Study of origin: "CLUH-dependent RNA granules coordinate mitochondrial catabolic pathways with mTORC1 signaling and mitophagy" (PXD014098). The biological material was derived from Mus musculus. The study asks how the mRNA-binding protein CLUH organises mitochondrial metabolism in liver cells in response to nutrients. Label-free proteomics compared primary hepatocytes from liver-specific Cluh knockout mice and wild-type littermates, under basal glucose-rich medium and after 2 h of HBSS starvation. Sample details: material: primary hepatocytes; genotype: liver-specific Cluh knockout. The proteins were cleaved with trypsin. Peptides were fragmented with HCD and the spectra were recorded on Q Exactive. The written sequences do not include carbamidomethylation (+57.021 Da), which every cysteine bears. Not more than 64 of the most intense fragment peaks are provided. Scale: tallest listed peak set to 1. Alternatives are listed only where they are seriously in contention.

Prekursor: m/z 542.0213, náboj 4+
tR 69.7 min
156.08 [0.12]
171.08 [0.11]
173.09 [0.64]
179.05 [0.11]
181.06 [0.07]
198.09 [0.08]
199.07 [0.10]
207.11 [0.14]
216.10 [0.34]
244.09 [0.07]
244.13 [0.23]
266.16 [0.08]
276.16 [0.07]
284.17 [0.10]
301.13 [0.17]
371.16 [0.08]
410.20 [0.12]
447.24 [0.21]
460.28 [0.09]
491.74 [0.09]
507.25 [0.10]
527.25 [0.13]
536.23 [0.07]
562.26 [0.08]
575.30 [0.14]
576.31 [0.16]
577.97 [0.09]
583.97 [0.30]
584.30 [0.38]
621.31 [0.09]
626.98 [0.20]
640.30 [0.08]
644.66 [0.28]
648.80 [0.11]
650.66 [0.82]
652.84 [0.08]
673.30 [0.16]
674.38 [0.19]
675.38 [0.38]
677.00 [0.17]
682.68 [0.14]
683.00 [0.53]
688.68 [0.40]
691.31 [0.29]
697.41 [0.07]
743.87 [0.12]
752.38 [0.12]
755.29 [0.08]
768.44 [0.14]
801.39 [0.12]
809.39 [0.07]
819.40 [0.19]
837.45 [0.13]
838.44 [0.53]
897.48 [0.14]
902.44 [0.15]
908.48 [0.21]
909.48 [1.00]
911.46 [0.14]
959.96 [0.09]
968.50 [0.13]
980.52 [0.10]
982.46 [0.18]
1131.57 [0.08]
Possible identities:
- TNAEIRAINEAYKEDYHK [very high, 99%]
Modifications: none | Error: +0.6 ppm | Matched intensity: 37% | Backbone bonds with an ion: 12 of 17 | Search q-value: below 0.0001 | Precursor neutral mass: 2164.056 Da
Interpreted peaks: 284.17: y_2 | 447.24: y_3 | 562.26: y_4 | 691.31: y_5 | 819.40: y_6 | 410.20: y_6²⁺ | 982.46: y_7 | 491.74: y_7²⁺ | 527.25: y_8²⁺ | 648.80: y_10²⁺ | 583.97: y_14³⁺ | 626.98: y_15³⁺ | 650.66: y_16³⁺ | 688.68: y_17³⁺ | 216.10: b_2 | 266.16: y_2-H2O | 673.30: y_5-H2O | 801.39: y_6-H2O | 198.09: b_2-H2O | 199.07: b_2-NH3 | 536.23: YKED internal | 584.30: y_14³⁺ isotope